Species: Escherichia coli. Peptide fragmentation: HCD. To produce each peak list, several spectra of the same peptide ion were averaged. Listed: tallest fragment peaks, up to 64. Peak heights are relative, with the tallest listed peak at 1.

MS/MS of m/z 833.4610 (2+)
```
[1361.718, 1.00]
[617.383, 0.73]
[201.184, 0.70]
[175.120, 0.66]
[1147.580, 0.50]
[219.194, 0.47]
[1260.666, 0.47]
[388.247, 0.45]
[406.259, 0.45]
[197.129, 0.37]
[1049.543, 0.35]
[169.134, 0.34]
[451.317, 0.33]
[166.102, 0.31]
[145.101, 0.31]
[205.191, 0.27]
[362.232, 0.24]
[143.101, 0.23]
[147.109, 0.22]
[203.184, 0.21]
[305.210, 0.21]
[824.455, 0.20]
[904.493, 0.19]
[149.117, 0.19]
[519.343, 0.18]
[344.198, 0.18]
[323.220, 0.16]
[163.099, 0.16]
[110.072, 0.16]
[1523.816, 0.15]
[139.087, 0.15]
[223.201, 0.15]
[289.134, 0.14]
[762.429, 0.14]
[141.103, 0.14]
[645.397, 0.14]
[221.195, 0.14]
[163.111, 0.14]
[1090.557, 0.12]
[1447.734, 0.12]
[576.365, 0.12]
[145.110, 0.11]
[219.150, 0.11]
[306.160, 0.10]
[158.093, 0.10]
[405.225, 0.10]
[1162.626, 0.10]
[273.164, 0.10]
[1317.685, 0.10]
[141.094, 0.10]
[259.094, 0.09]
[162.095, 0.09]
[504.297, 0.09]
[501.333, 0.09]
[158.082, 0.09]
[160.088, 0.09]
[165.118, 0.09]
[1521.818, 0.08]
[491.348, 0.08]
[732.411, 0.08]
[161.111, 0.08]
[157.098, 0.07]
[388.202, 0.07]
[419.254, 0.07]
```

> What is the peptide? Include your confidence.
(itraq8)-TLGGEATDIVVMR - 99%

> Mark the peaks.
158.093 y1-NH3; 175.120 y1; 289.134 y2-NH3; 305.210 tag ion; 306.160 y2; 388.202 y3-NH3; 405.225 y3; 406.259 b1; 491.348 a2; 501.333 b2-H2O; 504.297 y4; 519.343 b2; 576.365 b3; 617.383 y5; 732.411 y6; 762.429 b5; 824.455 parent-H2O++; 904.493 y8; 1049.543 b8; 1090.557 y10; 1147.580 y11; 1162.626 b9; 1260.666 y12

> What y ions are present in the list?
y1, y2, y3, y4, y5, y6, y8, y10, y11 and y12.

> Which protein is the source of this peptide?
Glutamate decarboxylase alpha (gadA, P69908), residues 410 to 422 (other genes whose proteins hold it: 1).

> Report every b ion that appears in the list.
b1, b2, b3, b5, b8 and b9.

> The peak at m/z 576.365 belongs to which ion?
The ion b3 gives the peak at m/z 576.365; it corresponds to the first 3 residues (TLG), charge 1+.